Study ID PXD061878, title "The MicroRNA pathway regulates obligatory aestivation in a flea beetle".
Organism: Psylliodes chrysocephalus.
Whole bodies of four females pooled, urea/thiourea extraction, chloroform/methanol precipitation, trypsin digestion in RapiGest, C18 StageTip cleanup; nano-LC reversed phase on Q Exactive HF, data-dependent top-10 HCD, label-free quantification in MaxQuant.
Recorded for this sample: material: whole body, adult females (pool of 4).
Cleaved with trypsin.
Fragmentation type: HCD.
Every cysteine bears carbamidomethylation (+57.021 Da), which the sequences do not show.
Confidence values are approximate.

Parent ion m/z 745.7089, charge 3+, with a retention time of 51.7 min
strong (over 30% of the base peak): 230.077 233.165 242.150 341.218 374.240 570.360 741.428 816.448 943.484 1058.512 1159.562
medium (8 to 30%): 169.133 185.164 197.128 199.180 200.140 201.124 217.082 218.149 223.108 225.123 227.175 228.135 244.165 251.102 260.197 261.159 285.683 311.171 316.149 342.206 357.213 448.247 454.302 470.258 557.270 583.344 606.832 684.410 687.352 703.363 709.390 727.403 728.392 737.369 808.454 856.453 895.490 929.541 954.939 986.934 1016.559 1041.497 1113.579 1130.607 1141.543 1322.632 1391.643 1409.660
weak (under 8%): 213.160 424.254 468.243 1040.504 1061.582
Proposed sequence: IQVIEGSVSYTDSDGNPVNLK
Certainty: 0.99
Explained intensity: 66% | Bond coverage: 16 of 20 | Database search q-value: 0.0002 | Residues whose order the peaks leave open: I1-Q2, G6-S7, P17-V18, L20-K21
Assigned peaks: 260.197 -> y2 | 374.240 -> y3 | 570.360 -> y5 | 285.683 -> y5 2+ | 684.410 -> y6 | 741.428 -> y7 | 856.453 -> y8 | 943.484 -> y9 | 1058.512 -> y10 | 1159.562 -> y11 | 1322.632 -> y12 | 1409.660 -> y13 | 242.150 -> b2 | 341.218 -> b3 | 454.302 -> b4 | 583.344 -> b5 | 727.403 -> b7 | 357.213 -> y3-NH3 | 1040.504 -> y10-H2O | 1141.543 -> y11-H2O | 1391.643 -> y13-H2O | 225.123 -> b2-NH3 | 709.390 -> b7-H2O | 808.454 -> b8-H2O | 895.490 -> b9-H2O | 169.133 -> internal PV-CO | 185.164 -> internal VI-CO | 197.128 -> internal PV | 200.140 -> internal QV-CO | 213.160 -> internal VI | 217.082 -> internal TD | 223.108 -> internal SY-CO | 228.135 -> internal QV | 251.102 -> internal SY | 311.171 -> internal NPV | 424.254 -> internal PVNL | 470.258 -> internal QVIE